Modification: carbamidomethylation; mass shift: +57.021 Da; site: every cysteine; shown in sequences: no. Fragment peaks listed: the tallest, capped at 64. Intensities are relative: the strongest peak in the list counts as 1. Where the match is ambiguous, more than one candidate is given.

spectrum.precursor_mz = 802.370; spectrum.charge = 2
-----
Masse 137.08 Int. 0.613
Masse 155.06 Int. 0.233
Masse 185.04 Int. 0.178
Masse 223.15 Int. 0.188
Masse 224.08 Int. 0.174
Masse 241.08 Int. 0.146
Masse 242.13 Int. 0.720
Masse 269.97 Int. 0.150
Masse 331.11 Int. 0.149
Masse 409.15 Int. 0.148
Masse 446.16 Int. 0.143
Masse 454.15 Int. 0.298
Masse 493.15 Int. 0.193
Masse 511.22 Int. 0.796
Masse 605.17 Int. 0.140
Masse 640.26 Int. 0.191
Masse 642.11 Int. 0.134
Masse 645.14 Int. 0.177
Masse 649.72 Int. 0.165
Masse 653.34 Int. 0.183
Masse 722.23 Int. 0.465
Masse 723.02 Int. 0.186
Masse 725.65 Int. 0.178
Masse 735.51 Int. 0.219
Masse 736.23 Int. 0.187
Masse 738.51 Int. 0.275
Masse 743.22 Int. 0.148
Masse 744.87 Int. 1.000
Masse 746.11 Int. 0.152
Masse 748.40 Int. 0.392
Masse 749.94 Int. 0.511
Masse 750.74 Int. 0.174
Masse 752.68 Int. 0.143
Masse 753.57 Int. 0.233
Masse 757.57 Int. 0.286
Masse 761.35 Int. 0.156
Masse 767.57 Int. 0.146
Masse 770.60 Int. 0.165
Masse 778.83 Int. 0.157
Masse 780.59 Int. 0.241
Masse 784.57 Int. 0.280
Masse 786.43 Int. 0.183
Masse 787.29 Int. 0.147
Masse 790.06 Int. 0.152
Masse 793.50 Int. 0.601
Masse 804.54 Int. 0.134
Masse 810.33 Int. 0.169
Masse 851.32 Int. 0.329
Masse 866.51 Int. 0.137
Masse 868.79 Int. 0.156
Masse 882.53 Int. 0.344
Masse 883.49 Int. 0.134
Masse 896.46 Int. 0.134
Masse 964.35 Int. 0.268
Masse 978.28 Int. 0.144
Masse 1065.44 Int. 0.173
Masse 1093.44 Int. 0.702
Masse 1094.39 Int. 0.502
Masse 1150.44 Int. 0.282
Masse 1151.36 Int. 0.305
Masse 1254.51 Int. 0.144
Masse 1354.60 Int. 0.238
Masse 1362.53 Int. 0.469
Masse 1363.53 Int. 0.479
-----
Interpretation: DGGGR(+10.01)GPDELEGPDSK(+8.01)
Probability: 0.99
Lower-ranked matches: none in contention
Mods: a heavy SILAC label on R5 and a heavy SILAC label on K16
Elemental formula: C51[13C]12H100N14[15N]6O28
Bonds covered: 9 of 15
Protein: Protein PRRC2A (PRRC2A, P48634)
Location: 209-224
Organism: Homo sapiens
Observed mass: 1602.725 Da
Peak labels: 137.08 is y1-H2O; 155.06 is y1; 242.13 is y2; 454.15 is y4; 493.15 is b6-NH3 or y5-H2O; 511.22 is y5; 640.26 is y6; 722.23 is b8; 744.87 is y15^2; 793.50 is precursor-H2O^2; 851.32 is b9; 882.53 is y8; 883.49 is y8 M+1; 964.35 is b10; 1065.44 is a11; 1093.44 is b11; 1150.44 is b12; 1151.36 is y11; 1362.53 is b14; 1363.53 is b14 M+1

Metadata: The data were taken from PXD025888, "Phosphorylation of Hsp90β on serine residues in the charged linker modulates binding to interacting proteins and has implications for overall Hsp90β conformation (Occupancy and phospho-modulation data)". Sample organism: Homo sapiens. The experiment used Orbitrap Fusion as its mass spectrometer. Fragment tolerance: 0.5 m/z.